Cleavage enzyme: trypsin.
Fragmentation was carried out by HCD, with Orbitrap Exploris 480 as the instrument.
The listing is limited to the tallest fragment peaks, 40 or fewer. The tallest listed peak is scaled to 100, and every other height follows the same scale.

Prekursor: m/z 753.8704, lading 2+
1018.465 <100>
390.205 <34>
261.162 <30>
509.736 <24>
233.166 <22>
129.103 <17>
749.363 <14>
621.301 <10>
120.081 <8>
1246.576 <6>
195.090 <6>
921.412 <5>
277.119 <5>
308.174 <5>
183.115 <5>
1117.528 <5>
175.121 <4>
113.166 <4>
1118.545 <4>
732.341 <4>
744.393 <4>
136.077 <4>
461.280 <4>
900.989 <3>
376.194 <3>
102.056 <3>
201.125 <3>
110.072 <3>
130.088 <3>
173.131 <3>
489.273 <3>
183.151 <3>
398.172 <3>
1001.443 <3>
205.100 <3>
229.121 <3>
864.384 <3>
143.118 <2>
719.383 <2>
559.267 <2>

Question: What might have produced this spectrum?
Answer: LFEVPGDQPGYER
Match confidence: almost certain, 99%

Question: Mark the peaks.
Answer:
175.121,y1
621.301,y5
749.363,y6
864.384,y7
921.412,y8
1018.465,y9
509.736,y9²⁺
1117.528,y10
559.267,y10²⁺
1246.576,y11
261.162,b2
390.205,b3
489.273,b4
732.341,y6-NH3
1001.443,y9-NH3
233.166,a2
461.280,a4
201.125,internal-EV-CO
229.121,internal-EV
277.119,internal-FE
398.172,internal-PGDQ
102.056,E immonium
120.081,F immonium
136.077,Y immonium

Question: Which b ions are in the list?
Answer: b2, b3 and b4.

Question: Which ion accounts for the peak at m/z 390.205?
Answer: m/z 390.205 is b3: the first 3 residues (LFE), charge 1+.